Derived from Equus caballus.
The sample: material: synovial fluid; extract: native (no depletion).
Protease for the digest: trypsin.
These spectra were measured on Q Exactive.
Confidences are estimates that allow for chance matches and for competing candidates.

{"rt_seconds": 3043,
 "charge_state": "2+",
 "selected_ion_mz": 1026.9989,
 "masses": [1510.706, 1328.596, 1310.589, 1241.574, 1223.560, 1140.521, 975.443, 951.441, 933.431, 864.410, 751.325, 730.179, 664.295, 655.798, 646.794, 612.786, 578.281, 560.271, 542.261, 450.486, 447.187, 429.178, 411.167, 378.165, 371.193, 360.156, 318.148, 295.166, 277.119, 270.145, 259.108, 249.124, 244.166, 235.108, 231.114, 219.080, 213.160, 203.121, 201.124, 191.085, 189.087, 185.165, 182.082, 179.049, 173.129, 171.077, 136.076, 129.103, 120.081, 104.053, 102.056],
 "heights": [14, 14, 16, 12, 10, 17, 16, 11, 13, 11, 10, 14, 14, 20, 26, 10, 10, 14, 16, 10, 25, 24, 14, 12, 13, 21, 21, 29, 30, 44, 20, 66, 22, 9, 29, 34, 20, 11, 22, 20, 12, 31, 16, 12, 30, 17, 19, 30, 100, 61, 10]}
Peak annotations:
182.082 → y(1)+
295.166 → y(2)+
277.119 → b(2)+
378.165 → b(3)+
578.281 → b(5)+
1140.521 → b(10)+
1241.574 → b(11)+
1328.596 → b(12)+
259.108 → b(2)-H2O+
360.156 → b(3)-H2O+
447.187 → b(4)-H2O+
560.271 → b(5)-H2O+
975.443 → b(9)-H2O+
1223.560 → b(11)-H2O+
1310.589 → b(12)-H2O+
655.798 → b(12)-H2O++
1510.706 → b(14)-H2O+
102.056 → a(1)+
249.124 → a(2)+
171.077 → int TS-H2O
173.129 → int SL-CO
185.165 → int VL-CO
189.087 → int TS
191.085 → int SM-CO
201.124 → int SL
213.160 → int VL
219.080 → int SM
318.148 → int SMV
104.053 → Imm-M
120.081 → Imm-F
136.076 → Imm-Y
Plausible peptides:
* EFTSLGKDDFTSLSMVLY (fairly confident)
Formula: C93H141N19O31S
Error: +3.5 ppm
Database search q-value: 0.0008
From protein: Vitamin D-binding protein (GC, F6T0P6)
Neutral mass: 2051.983 Da
Residues whose order the peaks leave open: E1-F2, S4-L5, G6-F10, L13-V16